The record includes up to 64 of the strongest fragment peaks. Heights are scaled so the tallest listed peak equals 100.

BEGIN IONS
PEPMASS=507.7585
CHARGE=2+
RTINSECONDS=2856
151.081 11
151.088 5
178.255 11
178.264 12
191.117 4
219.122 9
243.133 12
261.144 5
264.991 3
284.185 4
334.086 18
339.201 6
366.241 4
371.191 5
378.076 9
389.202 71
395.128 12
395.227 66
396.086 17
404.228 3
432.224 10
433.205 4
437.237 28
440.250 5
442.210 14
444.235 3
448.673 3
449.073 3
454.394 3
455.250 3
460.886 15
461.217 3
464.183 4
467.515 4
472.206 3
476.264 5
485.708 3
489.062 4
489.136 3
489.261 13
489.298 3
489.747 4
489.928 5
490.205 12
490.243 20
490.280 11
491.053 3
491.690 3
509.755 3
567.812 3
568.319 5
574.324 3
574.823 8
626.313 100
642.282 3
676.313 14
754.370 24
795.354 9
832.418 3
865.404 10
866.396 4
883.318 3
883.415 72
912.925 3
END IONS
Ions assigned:
y2 +EL	261.144
y3 +Q	389.202
y6 +TGE	676.313
b3 +LPQ	339.201
b4 +T	440.250
b6 +GE	626.313
b7 +Q	754.370
b8 +E	883.415
y2-H2O	243.133
y3-H2O	371.191
b8-H2O	865.404
ID: LPQTGEQEL
ID confidence: 99%
Not ruled out: -
PTMs: none | Molecular formula: C43H71N11O17 | Cleavages seen: 5 of 8 | Species: Homo sapiens | Measured neutral mass: 1013.502 Da

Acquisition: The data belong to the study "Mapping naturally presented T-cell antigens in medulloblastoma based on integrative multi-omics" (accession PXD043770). The sample was obtained from Homo sapiens. Sample conditions: material: brain tumor tissue; clinical group: medulloblastoma; extract: HLA class I immunoprecipitation (W6/32). Enzyme field: none; sample not digested. Instrument = Orbitrap Fusion Lumos; fragmentation = CID.